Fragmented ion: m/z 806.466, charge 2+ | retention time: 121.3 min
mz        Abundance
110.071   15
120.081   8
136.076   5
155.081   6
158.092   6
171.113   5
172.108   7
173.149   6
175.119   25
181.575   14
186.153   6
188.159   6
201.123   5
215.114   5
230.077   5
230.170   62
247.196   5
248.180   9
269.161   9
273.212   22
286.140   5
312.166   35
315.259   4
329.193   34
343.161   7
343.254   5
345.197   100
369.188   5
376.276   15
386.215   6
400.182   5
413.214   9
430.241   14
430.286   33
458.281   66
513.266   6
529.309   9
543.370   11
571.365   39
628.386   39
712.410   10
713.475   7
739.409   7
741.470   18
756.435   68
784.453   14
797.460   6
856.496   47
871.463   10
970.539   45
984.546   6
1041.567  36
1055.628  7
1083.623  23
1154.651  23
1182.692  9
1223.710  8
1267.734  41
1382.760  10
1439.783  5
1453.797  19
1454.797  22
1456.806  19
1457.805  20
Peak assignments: 175.119 = y1; 329.193 = y3; 430.241 = y4; 529.309 = y5; 756.435 = y7; 871.463 = y8; 984.546 = y9; 1041.567 = y10; 1154.651 = y11; 1267.734 = y12; 345.197 = b1; 458.281 = b2; 571.365 = b3; 628.386 = b4; 741.470 = b5; 856.496 = b6; 970.539 = b7; 1083.623 = b8; 1182.692 = b9; 158.092 = y1-NH3; 215.114 = y2-NH3; 312.166 = y3-NH3; 413.214 = y4-NH3; 739.409 = y7-NH3; 430.286 = a2; 543.370 = a3; 713.475 = a5; 1055.628 = a8; 797.460 = prec-H2O²⁺; 155.081 = int. PG; 171.113 = int. IG; 201.123 = int. VT; 230.077 = int. DN; 286.140 = int. GID; 343.161 = int. IDN; 400.182 = int. GIDN; 230.170 = whole tag
Best hit: [TMT6plex]-DLIGIDNLVTPGR - 0.99
Elemental formula: C68[13C]4H123N18[15N]O22
Calculated monoisotopic mass: 1610.9195 Da
Share of listed intensity explained: 76%
Bond coverage: 11 of 12
Measured neutral mass: 1610.917 Da
Order taken from the database: P11-G12

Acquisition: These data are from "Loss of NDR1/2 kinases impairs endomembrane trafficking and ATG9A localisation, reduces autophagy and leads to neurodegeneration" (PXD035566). Taxon: Mus musculus. Conditions of this sample: strain: C57BL/6J background; material: hippocampus; time: postnatal day 20; extract: total proteome (phospho-enrichment flow-through), high-pH reversed-phase fraction; tmt mix: 5 control and 5 Ndr1/2 double knockout hippocampi; fraction: high-pH fraction 4. Peptides were generated by digestion with trypsin. For these measurements the instrument was Orbitrap Eclipse and fragmentation was done by HCD.